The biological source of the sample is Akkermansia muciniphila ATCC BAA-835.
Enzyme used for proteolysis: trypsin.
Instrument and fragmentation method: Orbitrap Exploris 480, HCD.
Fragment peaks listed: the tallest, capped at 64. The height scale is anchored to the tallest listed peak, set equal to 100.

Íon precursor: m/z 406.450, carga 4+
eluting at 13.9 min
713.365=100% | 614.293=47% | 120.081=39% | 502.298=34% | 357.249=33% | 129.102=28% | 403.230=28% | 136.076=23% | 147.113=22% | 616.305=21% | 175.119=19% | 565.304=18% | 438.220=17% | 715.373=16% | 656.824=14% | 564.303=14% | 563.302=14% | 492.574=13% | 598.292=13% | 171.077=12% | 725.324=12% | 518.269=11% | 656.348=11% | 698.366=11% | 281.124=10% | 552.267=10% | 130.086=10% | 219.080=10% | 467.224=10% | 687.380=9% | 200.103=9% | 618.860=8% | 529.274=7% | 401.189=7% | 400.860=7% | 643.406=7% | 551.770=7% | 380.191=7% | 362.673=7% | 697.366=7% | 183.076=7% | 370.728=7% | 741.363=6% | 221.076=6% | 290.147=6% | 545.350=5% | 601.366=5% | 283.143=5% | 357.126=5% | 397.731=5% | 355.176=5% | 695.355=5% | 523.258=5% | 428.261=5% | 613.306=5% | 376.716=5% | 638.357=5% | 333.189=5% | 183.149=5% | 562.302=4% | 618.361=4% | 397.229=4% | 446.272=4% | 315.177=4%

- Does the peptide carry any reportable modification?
  No, none.

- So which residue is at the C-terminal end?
  Arginine, R.

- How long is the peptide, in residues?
  The peptide has 13 residues.

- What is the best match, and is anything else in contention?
  FYSYRMEKGQTGR (confidence 99%)

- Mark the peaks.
  imm. F 120.081, imm. Y 136.076, y1 175.119, a2 283.143, y3-H2O 315.177, y3 333.189, y11 3+ 438.220, y12 3+ 492.574, y5 518.269, y10 2+ 613.306, y11 2+ 656.824

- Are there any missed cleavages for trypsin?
  2 altogether: after R5 and K8.

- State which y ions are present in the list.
  y1, y3, y5, y10, y11 and y12.

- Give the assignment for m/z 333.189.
  The ion y3 accounts for m/z 333.189: the last 3 residues (TGR), charge 1+.